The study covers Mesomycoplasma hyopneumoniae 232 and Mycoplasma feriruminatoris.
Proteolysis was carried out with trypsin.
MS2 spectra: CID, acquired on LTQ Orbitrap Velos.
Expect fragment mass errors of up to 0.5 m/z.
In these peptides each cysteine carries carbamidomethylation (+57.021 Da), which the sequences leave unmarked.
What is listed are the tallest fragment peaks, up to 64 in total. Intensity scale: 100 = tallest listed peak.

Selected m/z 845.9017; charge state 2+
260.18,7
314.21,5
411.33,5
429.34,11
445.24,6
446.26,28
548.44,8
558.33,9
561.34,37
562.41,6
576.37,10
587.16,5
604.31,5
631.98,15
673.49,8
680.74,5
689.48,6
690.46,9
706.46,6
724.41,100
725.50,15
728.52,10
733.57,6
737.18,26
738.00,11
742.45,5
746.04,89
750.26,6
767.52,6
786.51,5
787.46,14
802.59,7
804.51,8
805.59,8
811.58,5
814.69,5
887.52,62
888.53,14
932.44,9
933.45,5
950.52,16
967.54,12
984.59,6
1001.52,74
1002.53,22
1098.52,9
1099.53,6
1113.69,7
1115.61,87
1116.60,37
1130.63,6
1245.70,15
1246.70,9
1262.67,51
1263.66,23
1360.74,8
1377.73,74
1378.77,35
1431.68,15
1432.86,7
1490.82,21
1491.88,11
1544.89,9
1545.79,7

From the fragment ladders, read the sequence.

From precursor m/z 845.9017 and charge 2+, the neutral mass comes to 1689.789 Da.

Here is the y series, read from the C-terminus and starting from water plus a proton (19.018):
y2 260.18: +241.16 = possibly K/Q + L/I (order not shown)
y 446.26: +186.08 = possibly W, or A + D, or E + G, or S + V (order not shown)
y 561.34: +115.08 = D
y 724.41: +163.07 = Y
y 887.52: +163.11 = Y
y 1001.52: +114.00 = N
y 1115.61: +114.09 = N
y 1262.67: +147.06 = F
y 1377.73: +115.06 = D
y 1490.82: +113.09 = L/I
MH+ exceeds the last y ion by 199.98, corresponding to possibly A + E, or L/I + S, or T + V (order not shown)

b series read N-terminus first; origin at a proton (1.007):
b 314.21: +313.20 = residues not identified by this step
b 429.34: +115.13 = D
b 576.37: +147.03 = F
b 690.46: +114.09 = N
b 804.51: +114.05 = N
b 967.54: +163.03 = Y
b 1130.63: +163.09 = Y
b 1245.70: +115.07 = D
b 1431.68: +185.98 = possibly W, or A + D, or E + G, or S + V (order not shown)
b 1544.89: +113.21 = L/I
Going from the last b ion to the whole peptide (MH+ minus water): 127.90 = K/Q

Putting the steps together: {199.98}LDFNNYYD{185.98}L(K/Q). This is not a full sequence. L = Leu or Ile.

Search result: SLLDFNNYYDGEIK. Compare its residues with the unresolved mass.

SL weighs 200.116, for the gap of 199.98.
GE weighs 186.064, for the gap of 185.98.
The whole peptide comes to 1689.789 Da, against 1689.789 measured.

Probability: 99%
Ions assigned: 260.18 y2, 446.26 y4, 561.34 y5, 724.41 y6, 887.52 y7, 1001.52 y8, 1115.61 y9, 1262.67 y10, 631.98 y10++, 1377.73 y11, 689.48 y11++, 1490.82 y12, 746.04 y12++, 802.59 y13++, 314.21 b3, 429.34 b4, 576.37 b5, 690.46 b6, 804.51 b7, 967.54 b8, 1130.63 b9, 1245.70 b10, 1431.68 b12, 1544.89 b13, 706.46 y6-H2O, 984.59 y8-NH3, 1098.52 y9-NH3, 1360.74 y11-NH3, 411.33 b4-H2O, 558.33 b5-H2O, 673.49 b6-NH3, 786.51 b7-H2O, 787.46 b7-NH3, 950.52 b8-NH3, 1113.69 b9-NH3, 548.44 a5, 562.41 y5 iso1, 725.50 y6 iso1, 888.53 y7 iso1, 1002.53 y8 iso1, 1099.53 y9-NH3 iso1, 1116.60 y9 iso1, 1246.70 b10 iso1, 1263.66 y10 iso1, 1378.77 y11 iso1, 1432.86 b12 iso1, 1491.88 y12 iso1, 1545.79 b13 iso1